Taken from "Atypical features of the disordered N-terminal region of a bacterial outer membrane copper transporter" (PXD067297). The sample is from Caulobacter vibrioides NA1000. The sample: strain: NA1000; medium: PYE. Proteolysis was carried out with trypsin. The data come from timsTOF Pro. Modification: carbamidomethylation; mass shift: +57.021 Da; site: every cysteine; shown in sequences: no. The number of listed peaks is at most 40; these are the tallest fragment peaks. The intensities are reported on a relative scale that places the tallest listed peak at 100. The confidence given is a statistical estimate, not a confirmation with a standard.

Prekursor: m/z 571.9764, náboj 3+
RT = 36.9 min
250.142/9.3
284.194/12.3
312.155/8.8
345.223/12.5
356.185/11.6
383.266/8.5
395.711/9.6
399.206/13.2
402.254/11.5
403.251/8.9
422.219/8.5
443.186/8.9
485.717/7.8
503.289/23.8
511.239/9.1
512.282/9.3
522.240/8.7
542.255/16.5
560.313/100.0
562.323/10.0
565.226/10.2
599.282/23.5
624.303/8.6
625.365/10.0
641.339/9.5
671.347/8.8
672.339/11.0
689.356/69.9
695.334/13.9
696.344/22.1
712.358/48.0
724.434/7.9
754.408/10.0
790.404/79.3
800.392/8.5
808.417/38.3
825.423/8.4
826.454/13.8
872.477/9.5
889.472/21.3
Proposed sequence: AENQVGLIVTEGTGVAR
Match confidence: 0.99
Formula: C72H124N22O26 | Theoretical neutral mass: 1712.9057 Da | Share of listed intensity explained: 67% | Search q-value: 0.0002 | Protein match: Old yellow enzyme (OYE)-family NADH:flavin oxidoreductase (CCNA_02213, A0A0H3C8H7) | Residues: 48-64 | Taxon: Caulobacter vibrioides
Fragment ions: GLI internal (284.19), y3 (345.22), VGLI internal (383.27), y8^2 (395.71), b4 (443.19), y5 (503.29), b5 (542.26), y6 (560.31), b6 (599.28), y7-H2O (671.35), y7 (689.36), b7-NH3 (695.33), b7 (712.36), y8 (790.40), b8-NH3 (808.42), y9 (889.47)